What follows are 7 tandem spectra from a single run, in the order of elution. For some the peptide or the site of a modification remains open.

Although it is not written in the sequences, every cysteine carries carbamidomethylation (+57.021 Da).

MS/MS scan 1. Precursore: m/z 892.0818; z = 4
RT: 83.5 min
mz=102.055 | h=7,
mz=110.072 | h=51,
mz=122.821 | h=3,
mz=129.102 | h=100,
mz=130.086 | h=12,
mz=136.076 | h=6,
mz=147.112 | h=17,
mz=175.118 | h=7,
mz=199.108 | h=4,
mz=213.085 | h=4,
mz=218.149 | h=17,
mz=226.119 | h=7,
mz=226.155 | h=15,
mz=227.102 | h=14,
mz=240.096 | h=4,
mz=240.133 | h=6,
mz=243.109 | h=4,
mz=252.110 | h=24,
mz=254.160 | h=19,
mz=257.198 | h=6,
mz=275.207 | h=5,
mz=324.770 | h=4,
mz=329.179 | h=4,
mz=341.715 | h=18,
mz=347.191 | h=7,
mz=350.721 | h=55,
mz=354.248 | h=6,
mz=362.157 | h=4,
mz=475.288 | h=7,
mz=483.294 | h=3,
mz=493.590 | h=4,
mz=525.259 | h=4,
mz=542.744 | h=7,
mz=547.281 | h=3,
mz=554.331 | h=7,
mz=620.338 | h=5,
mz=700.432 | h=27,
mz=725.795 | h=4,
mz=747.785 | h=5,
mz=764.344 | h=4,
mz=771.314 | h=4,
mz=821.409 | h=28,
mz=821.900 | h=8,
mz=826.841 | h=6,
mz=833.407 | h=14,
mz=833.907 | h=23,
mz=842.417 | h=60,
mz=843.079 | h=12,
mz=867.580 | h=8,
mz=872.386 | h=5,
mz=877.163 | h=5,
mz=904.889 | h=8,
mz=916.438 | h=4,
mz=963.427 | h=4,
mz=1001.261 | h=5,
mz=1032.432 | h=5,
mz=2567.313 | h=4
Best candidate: HNQGDS[Phospho]DDDVEETHPM[Oxidation]DGNDS[Phospho]DYDPKKEAK picked at isotope +1, probability 0.35; HNQGDS[Phospho]DDDVEET[Phospho]HPM[Oxidation]DGNDSDYDPKKEAK picked at isotope +1, probability 0.15; HNQGDSDDDVEET[Phospho]HPM[Oxidation]DGNDS[Phospho]DYDPKKEAK picked at isotope +1, probability 0.05
The doubt is over which residue is modified.
Explained peaks, assuming the first:
ion	m/z
y1 +K	147.112
y2 +A	218.149
y3 +E	347.191
y4 +K	475.288
y6 +PK	700.432
y6(2+)	350.721
y9(2+) +DYD	547.281
b2 +HN	252.110
y1-18	129.102
y1-17	130.086
y3-18	329.179
y6-18(2+)	341.715
b3-18	362.157
int(PKK)	354.248
int(PKKE)	483.294
int(PKKEA)	554.331
immonium E	102.055
immonium H	110.072
immonium Y	136.076

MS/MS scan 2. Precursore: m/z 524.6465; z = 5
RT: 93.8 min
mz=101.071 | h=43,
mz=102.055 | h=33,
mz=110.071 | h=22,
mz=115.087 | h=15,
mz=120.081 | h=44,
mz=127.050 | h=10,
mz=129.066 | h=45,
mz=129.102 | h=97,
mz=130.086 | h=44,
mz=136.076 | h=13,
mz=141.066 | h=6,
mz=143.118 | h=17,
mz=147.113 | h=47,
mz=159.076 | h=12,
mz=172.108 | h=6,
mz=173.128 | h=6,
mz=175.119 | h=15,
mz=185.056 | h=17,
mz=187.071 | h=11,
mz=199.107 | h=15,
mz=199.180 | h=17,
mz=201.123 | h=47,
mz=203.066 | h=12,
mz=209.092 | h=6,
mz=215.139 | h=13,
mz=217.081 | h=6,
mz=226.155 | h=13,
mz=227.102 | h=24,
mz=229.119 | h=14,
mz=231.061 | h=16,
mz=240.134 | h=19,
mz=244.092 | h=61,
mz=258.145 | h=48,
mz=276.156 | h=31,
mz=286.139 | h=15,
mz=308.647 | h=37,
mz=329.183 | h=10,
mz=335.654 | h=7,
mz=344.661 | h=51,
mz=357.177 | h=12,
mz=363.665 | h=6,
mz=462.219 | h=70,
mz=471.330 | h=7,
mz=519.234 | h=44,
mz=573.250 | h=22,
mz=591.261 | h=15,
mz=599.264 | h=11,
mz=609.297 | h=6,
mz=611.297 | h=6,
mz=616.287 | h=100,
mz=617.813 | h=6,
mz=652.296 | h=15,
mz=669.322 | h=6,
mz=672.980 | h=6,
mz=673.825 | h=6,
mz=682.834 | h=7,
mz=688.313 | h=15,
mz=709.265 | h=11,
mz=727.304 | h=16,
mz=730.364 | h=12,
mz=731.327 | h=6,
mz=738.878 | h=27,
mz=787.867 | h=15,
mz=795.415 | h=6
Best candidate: AGDLLEDS[Phospho]PKRPKEAENPEGEEK picked at isotope +1, probability 0.90
Monoisotopic mass: 2617.1909 Da | Intensity explained: 48% | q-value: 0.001
Explained peaks:
ion	m/z
y1 +K	147.113
y2 +E	276.156
y4 +GE	462.219
y5 +E	591.261
y6 +P	688.313
y6(2+)	344.661
b2 +AG	129.066
b3 +D	244.092
b4 +L	357.177
y1-18	129.102
y1-17	130.086
y2-18	258.145
y5-18	573.250
y6-18(2+)	335.654
b15-98(2+)	795.415
a2	101.071
a4	329.183
int(GDL)	286.139
int(PKEAEN)	669.322
immonium E	102.055

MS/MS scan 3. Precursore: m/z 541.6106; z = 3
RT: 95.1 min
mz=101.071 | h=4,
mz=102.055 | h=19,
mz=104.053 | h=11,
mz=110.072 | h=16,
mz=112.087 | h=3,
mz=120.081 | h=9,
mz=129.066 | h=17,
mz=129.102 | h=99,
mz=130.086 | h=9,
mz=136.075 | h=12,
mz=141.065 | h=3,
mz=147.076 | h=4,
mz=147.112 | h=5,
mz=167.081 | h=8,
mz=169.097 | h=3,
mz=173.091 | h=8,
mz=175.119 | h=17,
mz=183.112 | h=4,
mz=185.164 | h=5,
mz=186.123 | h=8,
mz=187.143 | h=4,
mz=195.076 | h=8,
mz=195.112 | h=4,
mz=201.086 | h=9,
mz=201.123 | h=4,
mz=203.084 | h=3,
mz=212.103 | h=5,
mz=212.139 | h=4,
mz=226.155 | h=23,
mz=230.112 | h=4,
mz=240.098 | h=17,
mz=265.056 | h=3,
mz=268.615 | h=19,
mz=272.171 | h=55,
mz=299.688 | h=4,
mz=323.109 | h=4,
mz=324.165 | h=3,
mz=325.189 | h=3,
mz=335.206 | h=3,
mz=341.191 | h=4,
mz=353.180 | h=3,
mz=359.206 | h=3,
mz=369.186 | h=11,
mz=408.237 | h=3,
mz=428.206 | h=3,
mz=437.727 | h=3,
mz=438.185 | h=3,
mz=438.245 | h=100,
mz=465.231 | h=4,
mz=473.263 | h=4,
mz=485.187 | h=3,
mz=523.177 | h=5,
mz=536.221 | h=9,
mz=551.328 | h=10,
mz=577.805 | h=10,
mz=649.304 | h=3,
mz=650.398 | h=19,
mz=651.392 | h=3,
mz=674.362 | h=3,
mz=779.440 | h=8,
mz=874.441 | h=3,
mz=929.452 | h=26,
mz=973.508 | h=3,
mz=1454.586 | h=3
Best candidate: GKKTQMAEVLPS[Phospho]PR picked at isotope +1, probability 0.99
Monoisotopic mass: 1620.8059 Da | Intensity explained: 48% | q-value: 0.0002
Explained peaks:
ion	m/z
y1 +R	175.119
y2 +P	272.171
y4 +PS[Phospho]	536.221
y4(2+)	268.615
y5 +L	649.304
b2 +GK	186.123
b6	674.362
b8 +AE	874.441
b8(2+)	437.727
b9 +V	973.508
y3-98	341.191
y4-98	438.245
y5-98	551.328
y6-98	650.398
y7-98	779.440
b2-17	169.097
int(AE-28)	173.091
int(AE)	201.086
int(MA)	203.084
int(TQ-18)	212.103
int(TQ)	230.112
int(PS[Phospho])	265.056
immonium Q	101.071
immonium E	102.055
immonium M	104.053
immonium R-17	112.087

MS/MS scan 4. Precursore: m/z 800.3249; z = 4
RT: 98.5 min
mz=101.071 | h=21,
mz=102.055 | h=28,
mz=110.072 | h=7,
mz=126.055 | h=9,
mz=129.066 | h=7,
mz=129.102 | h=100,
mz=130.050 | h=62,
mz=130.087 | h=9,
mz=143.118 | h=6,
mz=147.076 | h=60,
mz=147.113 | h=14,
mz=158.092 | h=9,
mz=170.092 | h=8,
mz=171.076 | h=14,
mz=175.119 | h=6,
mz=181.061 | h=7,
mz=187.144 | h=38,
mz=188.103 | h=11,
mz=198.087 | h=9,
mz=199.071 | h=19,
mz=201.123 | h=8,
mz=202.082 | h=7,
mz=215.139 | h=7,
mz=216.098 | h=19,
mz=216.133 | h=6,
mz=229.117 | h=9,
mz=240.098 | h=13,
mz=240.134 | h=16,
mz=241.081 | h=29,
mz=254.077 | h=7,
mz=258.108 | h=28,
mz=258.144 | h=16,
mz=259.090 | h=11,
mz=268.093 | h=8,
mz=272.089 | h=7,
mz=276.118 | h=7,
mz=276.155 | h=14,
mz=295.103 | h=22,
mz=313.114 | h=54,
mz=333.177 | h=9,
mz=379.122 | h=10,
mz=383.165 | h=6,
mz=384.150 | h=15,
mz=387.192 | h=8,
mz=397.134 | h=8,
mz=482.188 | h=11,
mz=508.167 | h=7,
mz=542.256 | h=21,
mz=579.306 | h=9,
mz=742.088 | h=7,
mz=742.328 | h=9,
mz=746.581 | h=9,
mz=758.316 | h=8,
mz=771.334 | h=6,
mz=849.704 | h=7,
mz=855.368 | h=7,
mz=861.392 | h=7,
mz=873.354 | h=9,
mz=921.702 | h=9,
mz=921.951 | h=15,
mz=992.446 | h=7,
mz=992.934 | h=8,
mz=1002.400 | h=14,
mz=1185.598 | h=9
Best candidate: QSNASS[Phospho]DVEVEEKETSVS[Phospho]KEDTDHEEK picked at isotope +2, probability 0.15; QSNASS[Phospho]DVEVEEKETS[Phospho]VSKEDTDHEEK picked at isotope +2, probability 0.15; QSNAS[Phospho]SDVEVEEKETSVS[Phospho]KEDTDHEEK picked at isotope +2, probability 0.15; QSNAS[Phospho]SDVEVEEKETS[Phospho]VSKEDTDHEEK picked at isotope +2, probability 0.10
The doubt is over which residue is modified.
Explained peaks, assuming the first:
ion	m/z
y1 +K	147.113
y2 +E	276.155
y4 +HE	542.256
y7 +DTD	873.354
y8 +E	1002.400
b2 +QS	216.098
y1-18	129.102
y1-17	130.087
y2-18	258.144
b2-18	198.087
b2-17	199.071
b3-17	313.114
b4-18	383.165
b4-17	384.150
a1	101.071
a2	188.103
immonium E	102.055
immonium H	110.072

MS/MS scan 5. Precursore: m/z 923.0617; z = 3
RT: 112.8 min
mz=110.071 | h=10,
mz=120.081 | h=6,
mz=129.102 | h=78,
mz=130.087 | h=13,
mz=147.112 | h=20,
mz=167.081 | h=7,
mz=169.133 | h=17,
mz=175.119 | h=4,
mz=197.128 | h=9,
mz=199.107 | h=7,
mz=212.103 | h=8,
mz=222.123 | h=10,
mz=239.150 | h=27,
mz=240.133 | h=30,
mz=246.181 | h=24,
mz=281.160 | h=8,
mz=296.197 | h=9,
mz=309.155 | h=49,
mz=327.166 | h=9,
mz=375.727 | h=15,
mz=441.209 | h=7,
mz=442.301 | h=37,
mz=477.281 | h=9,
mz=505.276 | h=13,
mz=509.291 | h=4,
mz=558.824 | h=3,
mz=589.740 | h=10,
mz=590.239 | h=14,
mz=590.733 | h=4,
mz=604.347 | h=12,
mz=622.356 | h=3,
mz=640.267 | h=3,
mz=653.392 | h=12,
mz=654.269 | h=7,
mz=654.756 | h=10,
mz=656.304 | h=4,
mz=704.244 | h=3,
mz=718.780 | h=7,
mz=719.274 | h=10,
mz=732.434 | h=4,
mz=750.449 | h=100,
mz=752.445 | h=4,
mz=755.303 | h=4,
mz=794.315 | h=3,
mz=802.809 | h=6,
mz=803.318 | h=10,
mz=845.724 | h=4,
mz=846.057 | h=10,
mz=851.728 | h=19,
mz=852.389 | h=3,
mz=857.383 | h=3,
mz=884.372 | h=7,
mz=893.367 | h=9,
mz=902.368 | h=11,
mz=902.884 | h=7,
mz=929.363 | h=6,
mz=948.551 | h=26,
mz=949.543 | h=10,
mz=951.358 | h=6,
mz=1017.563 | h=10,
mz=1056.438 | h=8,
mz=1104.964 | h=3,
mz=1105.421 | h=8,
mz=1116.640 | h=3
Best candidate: QKSNSQS[Phospho]DSHDEEVS[Phospho]PTPPNPVVK picked at isotope +1, probability 0.35; QKSNSQSDS[Phospho]HDEEVS[Phospho]PTPPNPVVK picked at isotope +1, probability 0.30; QKSNS[Phospho]QSDSHDEEVS[Phospho]PTPPNPVVK picked at isotope +1, probability 0.20
The doubt is over which residue is modified.
Explained peaks, assuming the first:
ion	m/z
y1 +K	147.112
y2 +V	246.181
y4 +PV	442.301
y6 +PN	653.392
y7 +P	750.449
y7(2+)	375.727
y9 +PT	948.551
y1-18	129.102
y1-17	130.087
y10-98	1017.563
y10-98(2+)	509.291
y11-98	1116.640
y11-98(2+)	558.824
b2-18	239.150
b2-17	240.133
b2-18(2+)	120.081
b3-17	327.166
b4-17	441.209
b6-17	656.304
int(PV-28)	169.133
int(PV)	197.128
int(PT)	199.107
int(PN)	212.103
int(PVV)	296.197
int(PPN)	309.155
int(PPNPV)	505.276
int(PPNPVV)	604.347
immonium H	110.071

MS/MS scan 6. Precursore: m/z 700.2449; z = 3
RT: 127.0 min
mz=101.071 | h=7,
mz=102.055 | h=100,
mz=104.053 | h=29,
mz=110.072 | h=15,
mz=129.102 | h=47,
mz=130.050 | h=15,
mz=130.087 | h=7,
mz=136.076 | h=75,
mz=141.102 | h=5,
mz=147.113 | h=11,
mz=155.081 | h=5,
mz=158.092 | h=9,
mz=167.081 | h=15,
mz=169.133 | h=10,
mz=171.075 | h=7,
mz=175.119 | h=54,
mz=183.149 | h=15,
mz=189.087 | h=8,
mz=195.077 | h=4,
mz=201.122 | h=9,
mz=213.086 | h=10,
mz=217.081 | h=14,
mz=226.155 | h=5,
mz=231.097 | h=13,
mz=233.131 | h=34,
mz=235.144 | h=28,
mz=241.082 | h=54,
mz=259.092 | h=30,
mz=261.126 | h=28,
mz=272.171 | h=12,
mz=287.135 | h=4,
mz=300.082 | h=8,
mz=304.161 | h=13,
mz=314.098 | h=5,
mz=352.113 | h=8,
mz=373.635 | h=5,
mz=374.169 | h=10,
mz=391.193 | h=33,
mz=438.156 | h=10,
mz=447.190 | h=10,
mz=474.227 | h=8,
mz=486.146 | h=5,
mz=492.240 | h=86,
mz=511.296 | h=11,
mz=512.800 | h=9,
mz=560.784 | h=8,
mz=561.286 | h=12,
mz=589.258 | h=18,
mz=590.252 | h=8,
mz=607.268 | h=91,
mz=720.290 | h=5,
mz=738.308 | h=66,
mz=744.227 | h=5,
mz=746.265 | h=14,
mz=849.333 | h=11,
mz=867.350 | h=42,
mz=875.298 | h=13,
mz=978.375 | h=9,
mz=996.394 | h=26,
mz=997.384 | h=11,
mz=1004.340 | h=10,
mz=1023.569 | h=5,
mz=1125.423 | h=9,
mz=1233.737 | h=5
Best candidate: M[Oxidation]LGEDS[Phospho]DEEEEMDTSER picked at isotope +1, probability 0.99
Monoisotopic mass: 2096.7075 Da | Intensity explained: 65% | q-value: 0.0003
Explained peaks:
ion	m/z
y1 +R	175.119
y2 +E	304.161
y3 +S	391.193
y4 +T	492.240
y5 +D	607.268
y6 +M	738.308
y7 +E	867.350
y8 +E	996.394
b2 +M[Oxidation]L	261.126
b4 +GE	447.190
y1-17	158.092
y2-17	287.135
y3-17	374.169
y4-18	474.227
y5-18	589.258
y6-18	720.290
y7-18	849.333
y8-18	978.375
b7-98	746.265
a2	233.131
int(TS-18)	171.075
int(TS)	189.087
int(DT)	217.081
int(EE-28)	231.097
int(EE-18)	241.082
int(EE)	259.092
immonium E	102.055
immonium M	104.053

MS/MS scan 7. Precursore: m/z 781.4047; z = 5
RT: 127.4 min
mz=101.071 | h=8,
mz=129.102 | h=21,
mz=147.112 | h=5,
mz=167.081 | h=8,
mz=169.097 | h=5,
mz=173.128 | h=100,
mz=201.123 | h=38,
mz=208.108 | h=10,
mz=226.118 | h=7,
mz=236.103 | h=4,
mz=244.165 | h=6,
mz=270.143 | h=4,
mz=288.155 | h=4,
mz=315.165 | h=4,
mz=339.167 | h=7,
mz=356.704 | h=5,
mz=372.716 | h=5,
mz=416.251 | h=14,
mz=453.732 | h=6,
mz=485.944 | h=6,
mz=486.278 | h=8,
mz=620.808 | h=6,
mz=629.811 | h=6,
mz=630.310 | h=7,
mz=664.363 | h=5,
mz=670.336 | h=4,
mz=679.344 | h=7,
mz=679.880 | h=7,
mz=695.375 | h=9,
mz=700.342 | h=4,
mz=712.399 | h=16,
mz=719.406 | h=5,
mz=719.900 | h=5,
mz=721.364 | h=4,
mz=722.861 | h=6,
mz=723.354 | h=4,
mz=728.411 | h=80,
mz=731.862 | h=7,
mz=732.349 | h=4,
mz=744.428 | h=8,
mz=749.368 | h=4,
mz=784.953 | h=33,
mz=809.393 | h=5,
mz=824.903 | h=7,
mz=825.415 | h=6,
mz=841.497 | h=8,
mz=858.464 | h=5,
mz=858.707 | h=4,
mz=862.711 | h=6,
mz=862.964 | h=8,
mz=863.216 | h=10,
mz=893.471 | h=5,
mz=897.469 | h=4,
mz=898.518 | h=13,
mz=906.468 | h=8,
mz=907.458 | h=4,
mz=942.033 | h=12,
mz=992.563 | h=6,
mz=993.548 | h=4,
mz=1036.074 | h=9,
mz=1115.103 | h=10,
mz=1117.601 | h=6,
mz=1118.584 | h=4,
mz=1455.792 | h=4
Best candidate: TVSSPPTS[Phospho]PRPGSAATVSASTSNIIPPRHQKPAGAPATK picked at isotope +1, probability 0.55; TVSSPPTSPRPGS[Phospho]AATVSASTSNIIPPRHQKPAGAPATK picked at isotope +1, probability 0.15; TVSS[Phospho]PPTSPRPGSAATVSASTSNIIPPRHQKPAGAPATK picked at isotope +1, probability 0.05; TVSSPPTSPRPGSAAT[Phospho]VSASTSNIIPPRHQKPAGAPATK picked at isotope +1, probability 0.05
The doubt is over which residue is modified.
Explained peaks, assuming the first:
ion	m/z
y1 +K	147.112
y4 +PAT	416.251
y8	712.399
y8(2+)	356.704
y13(2+)	679.880
y14(2+) +P	728.411
y14(3+)	485.944
y15(2+) +I	784.953
y16(2+) +I	841.497
y17(2+) +N	898.518
y18(2+) +S	942.033
y19(2+) +T	992.563
y20(2+) +S	1036.074
y22(2+) +SA	1115.103
b2 +TV	201.123
b3 +S	288.155
b7	670.336
y1-18	129.102
y8-17	695.375
y14-18(2+)	719.406
y14-17(2+)	719.900
b3-18	270.143
a2	173.128
int(PA)	169.097
int(PAG)	226.118
int(SNI)	315.165
int(PPRHQK)	744.428
immonium Q	101.071
y14(3+) iso1	486.278

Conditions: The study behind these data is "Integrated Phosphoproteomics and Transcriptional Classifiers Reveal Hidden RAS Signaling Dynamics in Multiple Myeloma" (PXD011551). Biological source: Homo sapiens. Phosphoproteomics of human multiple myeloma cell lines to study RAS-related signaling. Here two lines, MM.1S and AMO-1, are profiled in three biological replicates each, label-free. The sample: health: multiple myeloma; strain: AMO-1; extract: phosphopeptide enrichment (Fe3+-IMAC). Digest: trypsin. Instrument used: Q Exactive Plus. Fragmentation used: HCD.